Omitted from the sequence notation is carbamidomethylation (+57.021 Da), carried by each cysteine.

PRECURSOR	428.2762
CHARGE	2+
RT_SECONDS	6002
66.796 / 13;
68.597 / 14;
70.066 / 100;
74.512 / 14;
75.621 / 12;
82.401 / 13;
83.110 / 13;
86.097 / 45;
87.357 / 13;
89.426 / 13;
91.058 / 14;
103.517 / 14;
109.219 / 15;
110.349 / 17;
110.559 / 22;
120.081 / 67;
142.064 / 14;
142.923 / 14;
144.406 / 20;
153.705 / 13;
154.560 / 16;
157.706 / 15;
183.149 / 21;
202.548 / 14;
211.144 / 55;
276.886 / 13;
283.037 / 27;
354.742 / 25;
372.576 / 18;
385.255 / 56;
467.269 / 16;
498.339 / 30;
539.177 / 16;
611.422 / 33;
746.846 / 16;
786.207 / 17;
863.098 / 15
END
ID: FPLIPIR, 95%
Modifications: none
Matched intensity: 50%
Order not shown by the fragments: P5-R7
Marked peaks:
70.066 imm. P
86.097 imm. L/I
120.081 imm. F
183.149 internal PL-CO
211.144 internal PL
354.742 y(6)^2+
385.255 y(3)
498.339 y(4)
611.422 y(5)

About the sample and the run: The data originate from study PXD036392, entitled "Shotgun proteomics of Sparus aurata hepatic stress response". The analysed material came from Sparus aurata. Sample details: material: liver; trial: net handling; time: 45 days. Digestion protease: trypsin. The spectra were recorded on Q Exactive.